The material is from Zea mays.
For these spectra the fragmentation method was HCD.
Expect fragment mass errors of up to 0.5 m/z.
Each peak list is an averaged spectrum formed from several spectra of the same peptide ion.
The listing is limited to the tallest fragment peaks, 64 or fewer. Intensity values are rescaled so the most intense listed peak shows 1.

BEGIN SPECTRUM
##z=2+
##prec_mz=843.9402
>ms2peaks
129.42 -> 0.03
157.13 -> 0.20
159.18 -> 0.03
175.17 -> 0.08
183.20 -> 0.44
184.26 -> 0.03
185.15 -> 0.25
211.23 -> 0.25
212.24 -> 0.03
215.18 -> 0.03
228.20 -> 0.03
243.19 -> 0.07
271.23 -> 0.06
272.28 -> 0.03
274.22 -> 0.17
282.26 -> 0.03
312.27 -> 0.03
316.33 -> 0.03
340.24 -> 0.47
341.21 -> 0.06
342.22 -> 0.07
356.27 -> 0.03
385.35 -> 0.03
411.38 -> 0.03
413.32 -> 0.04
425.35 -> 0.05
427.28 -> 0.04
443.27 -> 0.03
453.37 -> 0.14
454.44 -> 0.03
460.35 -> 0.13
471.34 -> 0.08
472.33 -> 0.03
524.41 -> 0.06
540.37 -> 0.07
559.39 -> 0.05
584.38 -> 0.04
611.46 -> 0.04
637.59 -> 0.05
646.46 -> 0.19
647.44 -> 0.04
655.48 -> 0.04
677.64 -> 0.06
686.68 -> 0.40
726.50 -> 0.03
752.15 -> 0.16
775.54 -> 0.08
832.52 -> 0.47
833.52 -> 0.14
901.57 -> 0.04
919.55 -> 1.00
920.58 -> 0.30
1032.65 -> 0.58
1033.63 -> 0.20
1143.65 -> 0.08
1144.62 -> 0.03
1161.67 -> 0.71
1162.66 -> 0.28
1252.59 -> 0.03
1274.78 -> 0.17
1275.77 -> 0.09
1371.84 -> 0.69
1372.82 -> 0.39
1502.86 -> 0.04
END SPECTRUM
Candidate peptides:
#1 ALMPIEISGESVGEVR, very strong, 99%
Chemical formula: C72H123N19O25S
Cleavages seen: 13 of 15
Annotated peaks: 157.13 is a2 or y1-18 | 175.17 is y1 | 185.15 is b2 | 274.22 is y2 | 316.33 is b3 | 413.32 is b4 | 443.27 is y4-17 | 460.35 is y4 | 559.39 is y5 | 646.46 is y6 | 647.44 is y6 iso1 | 655.48 is b6 | 686.68 is y13^2 | 752.15 is y14^2 | 775.54 is y7 | 832.52 is y8 | 833.52 is y8 iso1 | 901.57 is y9-18 | 919.55 is y9 | 920.58 is y9 iso1 | 1032.65 is y10 | 1033.63 is y10 iso1 | 1143.65 is y11-18 | 1161.67 is y11 | 1162.66 is y11 iso1 | 1274.78 is y12 | 1275.77 is y12 iso1 | 1371.84 is y13 | 1372.82 is y13 iso1 | 1502.86 is y14